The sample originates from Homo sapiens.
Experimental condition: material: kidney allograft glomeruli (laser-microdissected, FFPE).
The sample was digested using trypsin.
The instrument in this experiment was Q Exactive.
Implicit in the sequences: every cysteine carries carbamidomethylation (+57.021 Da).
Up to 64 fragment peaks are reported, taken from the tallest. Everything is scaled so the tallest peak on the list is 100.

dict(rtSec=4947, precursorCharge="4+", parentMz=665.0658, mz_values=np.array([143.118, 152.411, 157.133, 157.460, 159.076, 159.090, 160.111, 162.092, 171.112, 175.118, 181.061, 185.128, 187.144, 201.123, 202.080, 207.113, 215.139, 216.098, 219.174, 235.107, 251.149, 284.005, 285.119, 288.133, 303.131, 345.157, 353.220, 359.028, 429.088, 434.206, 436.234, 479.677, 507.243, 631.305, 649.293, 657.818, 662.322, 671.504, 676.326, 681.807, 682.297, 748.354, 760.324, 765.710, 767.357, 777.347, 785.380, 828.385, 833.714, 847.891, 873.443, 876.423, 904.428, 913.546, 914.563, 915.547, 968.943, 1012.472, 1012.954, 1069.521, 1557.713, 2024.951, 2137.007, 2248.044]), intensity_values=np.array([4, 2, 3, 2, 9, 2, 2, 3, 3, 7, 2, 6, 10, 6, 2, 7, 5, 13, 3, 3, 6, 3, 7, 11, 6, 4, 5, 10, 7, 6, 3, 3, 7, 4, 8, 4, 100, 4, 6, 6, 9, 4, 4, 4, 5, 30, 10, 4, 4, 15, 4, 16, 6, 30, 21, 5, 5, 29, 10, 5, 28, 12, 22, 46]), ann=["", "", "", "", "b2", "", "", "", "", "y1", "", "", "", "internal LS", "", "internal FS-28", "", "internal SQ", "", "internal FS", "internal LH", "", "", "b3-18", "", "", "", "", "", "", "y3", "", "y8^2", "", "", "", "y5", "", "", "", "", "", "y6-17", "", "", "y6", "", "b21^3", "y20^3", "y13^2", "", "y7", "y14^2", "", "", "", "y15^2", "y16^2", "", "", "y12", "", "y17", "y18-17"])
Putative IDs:
1) GTFSQLSELHCDK(fo)LHVDPENFR - probable, 85%
Modified residues: formylation on K13; Molecular formula: C115H173N33O38S; Mass error: +0.0 ppm; Backbone bonds with an ion: 13 of 21; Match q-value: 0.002; Organism: Homo sapiens; Stretches of unproven order: G1-T2, F3-Q5, C11-L14, P18-E19, N20-F21